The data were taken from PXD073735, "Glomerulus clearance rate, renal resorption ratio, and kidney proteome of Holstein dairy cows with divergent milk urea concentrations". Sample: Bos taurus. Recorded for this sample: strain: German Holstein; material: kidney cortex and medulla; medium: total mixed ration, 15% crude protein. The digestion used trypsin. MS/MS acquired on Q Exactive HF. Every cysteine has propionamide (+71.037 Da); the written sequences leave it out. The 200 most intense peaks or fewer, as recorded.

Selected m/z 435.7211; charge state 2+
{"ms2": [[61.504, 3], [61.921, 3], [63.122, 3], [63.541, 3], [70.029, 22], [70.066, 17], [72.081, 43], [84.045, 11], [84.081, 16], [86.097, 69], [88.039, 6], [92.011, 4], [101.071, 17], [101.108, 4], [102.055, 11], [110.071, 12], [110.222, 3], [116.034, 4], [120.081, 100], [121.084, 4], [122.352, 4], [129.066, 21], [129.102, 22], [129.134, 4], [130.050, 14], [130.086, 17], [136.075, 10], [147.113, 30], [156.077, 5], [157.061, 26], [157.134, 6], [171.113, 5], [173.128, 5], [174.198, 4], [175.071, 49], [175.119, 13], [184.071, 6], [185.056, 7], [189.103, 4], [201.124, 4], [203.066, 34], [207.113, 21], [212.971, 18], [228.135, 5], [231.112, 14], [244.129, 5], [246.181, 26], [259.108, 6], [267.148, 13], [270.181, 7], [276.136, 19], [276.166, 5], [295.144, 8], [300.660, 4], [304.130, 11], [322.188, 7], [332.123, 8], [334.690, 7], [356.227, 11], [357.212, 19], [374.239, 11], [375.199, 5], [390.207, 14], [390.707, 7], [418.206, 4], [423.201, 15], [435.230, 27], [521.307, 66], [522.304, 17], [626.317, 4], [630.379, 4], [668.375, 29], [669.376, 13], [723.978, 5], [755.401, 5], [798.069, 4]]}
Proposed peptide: DSFFQVK (firm)
Modifications: none
Elemental formula: C41H59N9O12
Monoisotopic mass: 869.4283 Da
Share of listed intensity explained: 57%
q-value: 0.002
Measured neutral mass: 869.428 Da
What each peak is:
120.081: Imm-F
521.307: y4
175.071: a2
72.081: Imm-V
203.066: b2
147.113: y1
668.375: y5
246.181: y2
129.102: y1-H2O
276.136: internal-FQ
357.212: y3-NH3
130.086: y1-NH3
101.071: Imm-Q
84.081: Imm-K-NH3
423.201: internal-FFQ
267.148: internal-FF-CO
669.376: y5 13C
356.227: y3-H2O
84.045: Imm-Q-NH3
374.239: y3
295.144: internal-FF
332.123: b3-H2O
185.056: b2-H2O
334.690: y5++
88.039: a1
755.401: y6
375.199: internal-FQV
228.135: internal-QV
121.084: Imm-F 13C
101.108: Imm-K